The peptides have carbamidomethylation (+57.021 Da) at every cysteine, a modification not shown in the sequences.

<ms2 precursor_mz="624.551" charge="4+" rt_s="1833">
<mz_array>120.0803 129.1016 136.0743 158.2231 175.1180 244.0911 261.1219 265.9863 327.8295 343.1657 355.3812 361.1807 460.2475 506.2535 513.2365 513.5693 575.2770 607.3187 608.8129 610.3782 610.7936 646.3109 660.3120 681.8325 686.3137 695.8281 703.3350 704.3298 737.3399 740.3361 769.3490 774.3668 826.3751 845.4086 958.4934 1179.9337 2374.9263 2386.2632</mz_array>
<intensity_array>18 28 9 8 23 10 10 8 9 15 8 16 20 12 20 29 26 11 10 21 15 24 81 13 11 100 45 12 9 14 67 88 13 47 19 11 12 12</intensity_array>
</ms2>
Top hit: VKADRDESSPYAAM[+15.9949]LAAQDVADR, 0.90
Modifications: oxidation on M14 | Chemical formula: C103H167N31O39S | Theoretical neutral mass: 2494.1758 Da | Explained intensity: 69% | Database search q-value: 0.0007 | Protein match: Small ribosomal subunit protein uS11 (rps-14, P48150)
Identified fragments: 695.83 = b13 2+, 774.37 = y7, 660.31 = b12 2+, 769.35 = b14 2+, 845.41 = y8, 703.34 = y6, 513.57 = b14 3+ M+1, 575.28 = y5, 175.12 = y1, 460.25 = y4, 513.24 = b14 3+, 958.49 = y9, 361.18 = y3, 686.31 = y6-NH3, 261.12 = int(PY), 244.09 = int(QD), 136.07 = Imm-Y

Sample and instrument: The biological material was derived from Caenorhabditis elegans. The sample: material: embryos; treatment: heat stress (26 °C); extract: GFP-Trap immunoprecipitation. Digestion: trypsin. Instrument: Orbitrap Exploris 480 (fragmentation by HCD).